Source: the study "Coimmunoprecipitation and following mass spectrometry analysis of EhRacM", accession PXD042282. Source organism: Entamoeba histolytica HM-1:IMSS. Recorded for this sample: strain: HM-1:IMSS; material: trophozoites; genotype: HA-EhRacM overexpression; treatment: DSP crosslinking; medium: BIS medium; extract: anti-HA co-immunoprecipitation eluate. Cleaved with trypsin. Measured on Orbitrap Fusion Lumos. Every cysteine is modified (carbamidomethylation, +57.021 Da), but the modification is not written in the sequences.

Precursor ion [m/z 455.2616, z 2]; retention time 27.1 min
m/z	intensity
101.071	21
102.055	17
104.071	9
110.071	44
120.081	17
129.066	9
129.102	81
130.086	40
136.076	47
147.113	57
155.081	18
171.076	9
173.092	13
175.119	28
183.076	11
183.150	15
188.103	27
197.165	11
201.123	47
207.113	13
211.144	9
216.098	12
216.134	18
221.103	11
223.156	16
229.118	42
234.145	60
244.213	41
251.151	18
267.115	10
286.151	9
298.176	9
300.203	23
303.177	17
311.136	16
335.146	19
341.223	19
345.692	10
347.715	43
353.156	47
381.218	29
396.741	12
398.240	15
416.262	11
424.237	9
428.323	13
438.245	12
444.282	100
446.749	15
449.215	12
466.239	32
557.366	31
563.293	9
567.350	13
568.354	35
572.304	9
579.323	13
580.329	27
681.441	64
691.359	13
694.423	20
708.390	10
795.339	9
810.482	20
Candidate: NTHIPISK
Confidence: secure
Formula: C40H68N12O12
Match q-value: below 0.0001
From protein: Endoplasmic reticulum chaperone BIP (EHI_199590, C4M770)
Position in protein: 439-446
Protein's organism: Entamoeba histolytica
Order taken from the database: none
Annotation:
101.071	21	none
102.055	17	none
104.071	9	none
110.071	44	imm H
120.081	17	none
129.066	9	none
129.102	81	y1-H2O
130.086	40	y1-NH3
136.076	47	none
147.113	57	y1
155.081	18	none
171.076	9	none
173.092	13	none
175.119	28	none
183.076	11	none
183.150	15	none
188.103	27	a2
197.165	11	none
201.123	47	none
207.113	13	none
211.144	9	none
216.098	12	b2
216.134	18	y2-H2O
221.103	11	none
223.156	16	none
229.118	42	none
234.145	60	y2
244.213	41	none
251.151	18	none
267.115	10	none
286.151	9	none
298.176	9	int(PIS)
300.203	23	none
303.177	17	none
311.136	16	none
335.146	19	b3-H2O
341.223	19	none
345.692	10	none
347.715	43	y6(2+)
353.156	47	b3
381.218	29	none
396.741	12	none
398.240	15	y7(2+)
416.262	11	none
424.237	9	none
428.323	13	none
438.245	12	a4
444.282	100	y4
446.749	15	parent-NH3(2+)
449.215	12	b4-NH3
466.239	32	b4
557.366	31	y5
563.293	9	b5
567.350	13	none
568.354	35	none
572.304	9	none
579.323	13	none
580.329	27	none
681.441	64	none
691.359	13	none
694.423	20	y6
708.390	10	none
795.339	9	none
810.482	20	none